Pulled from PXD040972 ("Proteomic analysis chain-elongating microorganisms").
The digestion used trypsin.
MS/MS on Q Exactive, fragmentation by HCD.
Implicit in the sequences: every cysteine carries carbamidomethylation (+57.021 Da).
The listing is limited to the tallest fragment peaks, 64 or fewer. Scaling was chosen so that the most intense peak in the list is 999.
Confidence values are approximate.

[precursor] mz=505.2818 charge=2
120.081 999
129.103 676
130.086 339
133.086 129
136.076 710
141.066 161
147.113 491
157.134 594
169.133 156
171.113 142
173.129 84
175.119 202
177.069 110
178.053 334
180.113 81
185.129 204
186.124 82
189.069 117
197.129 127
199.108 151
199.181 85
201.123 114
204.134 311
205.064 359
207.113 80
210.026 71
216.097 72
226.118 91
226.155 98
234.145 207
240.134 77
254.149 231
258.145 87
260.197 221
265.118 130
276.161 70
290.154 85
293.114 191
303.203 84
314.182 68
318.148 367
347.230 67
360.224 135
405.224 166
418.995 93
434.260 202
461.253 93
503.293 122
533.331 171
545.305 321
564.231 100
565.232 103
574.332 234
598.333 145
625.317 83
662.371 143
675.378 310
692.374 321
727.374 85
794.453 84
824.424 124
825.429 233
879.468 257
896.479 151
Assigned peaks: y(1)-H2O = 129.10, y(1)-NH3 = 130.09, immonium Y = 136.08, y(1) = 147.11, a(2) = 157.13, b(2) = 185.13, y(2) = 234.15, y(3) = 347.23, y(4) = 434.26, y(5) = 533.33, y(6) = 662.37, y(7) = 825.43, y(8) = 896.48
Candidates, best first:
* IAYEVSISK - near certain
Modified residues: none | Chemical formula: C46H76N10O15 | Precursor error: -0.1 ppm | Intensity explained: 33% | Bonds covered: 8 of 8 | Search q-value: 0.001